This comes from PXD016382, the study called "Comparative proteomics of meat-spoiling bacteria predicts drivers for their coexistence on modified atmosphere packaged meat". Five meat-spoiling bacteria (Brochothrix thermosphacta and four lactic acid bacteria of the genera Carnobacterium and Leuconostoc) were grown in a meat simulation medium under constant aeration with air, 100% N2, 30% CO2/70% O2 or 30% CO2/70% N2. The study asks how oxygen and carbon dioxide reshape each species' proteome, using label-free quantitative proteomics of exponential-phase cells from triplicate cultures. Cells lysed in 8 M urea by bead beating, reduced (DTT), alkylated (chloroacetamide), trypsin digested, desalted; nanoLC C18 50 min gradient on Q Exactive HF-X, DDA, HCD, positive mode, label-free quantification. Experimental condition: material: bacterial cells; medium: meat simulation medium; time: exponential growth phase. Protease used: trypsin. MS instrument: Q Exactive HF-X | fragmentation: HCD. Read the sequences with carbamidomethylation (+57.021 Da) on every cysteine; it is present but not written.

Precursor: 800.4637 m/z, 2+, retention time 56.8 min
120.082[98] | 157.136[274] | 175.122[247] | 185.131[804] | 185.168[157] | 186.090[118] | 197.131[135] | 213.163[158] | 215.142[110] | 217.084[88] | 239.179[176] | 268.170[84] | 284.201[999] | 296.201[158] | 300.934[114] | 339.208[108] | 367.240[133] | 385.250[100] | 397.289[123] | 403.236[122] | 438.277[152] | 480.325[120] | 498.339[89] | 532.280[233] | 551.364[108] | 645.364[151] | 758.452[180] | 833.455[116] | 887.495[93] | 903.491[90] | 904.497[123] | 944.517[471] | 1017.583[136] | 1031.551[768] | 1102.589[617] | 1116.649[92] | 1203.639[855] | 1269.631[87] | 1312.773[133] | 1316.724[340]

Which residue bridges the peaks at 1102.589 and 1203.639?
The gap comes to 101.050. The residue that fits is threonine (T), residue mass 101.048.

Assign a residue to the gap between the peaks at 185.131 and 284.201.
The observed gap, 99.070, agrees with the residue mass of valine (V), 99.068.

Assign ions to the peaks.
y(1) at 175.122, y(3) at 403.236, y(4) at 532.280, y(5) at 645.364, y(6) at 758.452, y(7) at 887.495, y(8) at 944.517, y(9) at 1031.551, y(10) at 1102.589, y(11) at 1203.639, y(12) at 1316.724, b(2) at 185.131, b(3) at 284.201, b(4) at 397.289, b(5) at 498.339, b(5)-H2O at 480.325, b(6)-H2O at 551.364, a(2) at 157.136, int(LV-CO) at 185.168, int(LT-H2O) at 197.131, int(LV) at 213.163, int(LT) at 215.142, int(VLTA) at 385.250

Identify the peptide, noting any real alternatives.
ALVLTASGELIELDR
Reliability: 0.99

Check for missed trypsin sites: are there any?
None were missed.

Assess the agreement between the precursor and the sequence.
Compared with the calculated m/z (800.4512), the error amounts to +15.6 ppm.

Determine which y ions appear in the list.
y1, y3, y4, y5, y6, y7, y8, y9, y10, y11 and y12.